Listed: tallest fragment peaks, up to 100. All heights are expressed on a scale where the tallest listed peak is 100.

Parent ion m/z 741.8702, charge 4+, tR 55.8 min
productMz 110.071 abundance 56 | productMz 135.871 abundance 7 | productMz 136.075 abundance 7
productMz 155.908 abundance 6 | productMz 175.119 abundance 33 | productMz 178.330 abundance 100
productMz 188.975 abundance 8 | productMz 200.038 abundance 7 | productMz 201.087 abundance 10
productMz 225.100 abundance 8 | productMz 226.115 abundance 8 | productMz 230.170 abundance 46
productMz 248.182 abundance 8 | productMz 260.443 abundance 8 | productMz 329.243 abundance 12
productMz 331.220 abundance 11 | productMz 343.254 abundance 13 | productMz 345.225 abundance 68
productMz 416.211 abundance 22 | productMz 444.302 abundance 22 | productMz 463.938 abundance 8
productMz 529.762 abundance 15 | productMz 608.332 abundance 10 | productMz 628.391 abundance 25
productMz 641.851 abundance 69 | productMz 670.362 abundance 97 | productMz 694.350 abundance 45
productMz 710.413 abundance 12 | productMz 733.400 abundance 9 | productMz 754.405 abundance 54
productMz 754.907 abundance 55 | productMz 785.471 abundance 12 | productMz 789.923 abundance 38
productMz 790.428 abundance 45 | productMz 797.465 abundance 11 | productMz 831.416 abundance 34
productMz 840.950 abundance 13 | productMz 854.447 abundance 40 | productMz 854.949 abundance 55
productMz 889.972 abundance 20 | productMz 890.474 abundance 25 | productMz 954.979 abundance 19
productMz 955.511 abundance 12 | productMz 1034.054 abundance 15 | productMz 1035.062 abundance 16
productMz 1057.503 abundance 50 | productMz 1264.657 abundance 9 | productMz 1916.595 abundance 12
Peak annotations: 175.12 [y1], 345.23 [y3], 694.35 [y6], 831.42 [y7], 416.21 [y7^2], 1057.50 [y9], 331.22 [b1], 444.30 [b2], 641.85 [b10^2], 670.36 [b11^2], 754.41 [b13^2], 789.92 [b14^2], 854.45 [b15^2], 889.97 [b16^2], 201.09 [int. AE], 225.10 [int. HS], 110.07 [imm. H], 230.17 [intact tag], 754.91 [b13^2 isotope], 790.43 [b14^2 isotope], 854.95 [b15^2 isotope], 890.47 [b16^2 isotope]
Sequence: [+229.1629]-TLPNGRDALDGPAAEAEPEHSFDGLR (very high)
Formula: C124[13C]4H199N36[15N]O44 | Mass error: -2.0 ppm | Matched intensity: 70% | Backbone bonds with an ion: 13 of 25 | Stretches of unproven order: P3-D10, P12-A13, P18-E19, S21-D23, G24-L25

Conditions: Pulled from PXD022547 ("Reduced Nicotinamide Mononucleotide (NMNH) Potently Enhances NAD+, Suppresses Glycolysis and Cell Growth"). The sample is from Homo sapiens. Sample conditions: material: cultured cells. The proteins had been digested by trypsin. For these measurements the instrument was Orbitrap Fusion Lumos and fragmentation was done by HCD.